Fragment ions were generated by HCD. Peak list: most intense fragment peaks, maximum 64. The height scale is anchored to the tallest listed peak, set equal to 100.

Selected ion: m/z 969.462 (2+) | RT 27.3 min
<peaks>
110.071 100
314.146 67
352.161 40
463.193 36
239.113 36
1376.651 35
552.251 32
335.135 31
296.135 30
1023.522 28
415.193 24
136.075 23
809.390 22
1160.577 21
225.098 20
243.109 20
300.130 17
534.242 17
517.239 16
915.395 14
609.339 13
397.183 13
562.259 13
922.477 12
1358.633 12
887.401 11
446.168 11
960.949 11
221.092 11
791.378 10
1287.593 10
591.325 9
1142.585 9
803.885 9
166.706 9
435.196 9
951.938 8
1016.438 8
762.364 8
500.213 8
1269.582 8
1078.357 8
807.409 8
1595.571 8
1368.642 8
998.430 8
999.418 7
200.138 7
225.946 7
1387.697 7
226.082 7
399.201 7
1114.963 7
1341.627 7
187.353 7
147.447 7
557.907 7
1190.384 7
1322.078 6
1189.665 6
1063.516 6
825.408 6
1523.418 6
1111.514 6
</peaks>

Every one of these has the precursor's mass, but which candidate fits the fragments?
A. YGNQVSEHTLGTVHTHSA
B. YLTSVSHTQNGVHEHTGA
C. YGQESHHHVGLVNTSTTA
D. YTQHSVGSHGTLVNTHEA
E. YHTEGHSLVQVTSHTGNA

The answer is A. How many b and y ions match? 16 for A, 1 for B, 1 for C, 0 for D and 0 for E.

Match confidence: confident
Explained peaks: 110.071 immonium H, 314.146 y3, 463.193 b4, 239.113 int. HT, 1376.651 y13, 552.251 y5, 335.135 b3, 296.135 y3-H2O, 1023.522 y10, 415.193 y4, 136.075 immonium Y, 809.390 y8, 1160.577 y11, 225.098 int. HS, 243.109 int. NQ, 300.130 int. GNQ, 534.242 y5-H2O, 915.395 b8, 397.183 y4-H2O, 562.259 b5, 922.477 y9, 1358.633 y13-H2O, 887.401 a8, 446.168 b4-NH3, 960.949 prec-NH3++, 221.092 b2, 791.378 y8-H2O, 1287.593 b12, 803.885 b15-H2O++, 435.196 a4, 1016.438 b9, 762.364 b14++, 500.213 b9-NH3++, 1269.582 b12-H2O, 1368.642 b13-H2O, 998.430 b9-H2O, 999.418 b9-NH3, 399.201 int. GNQV, 1111.514 b10-H2O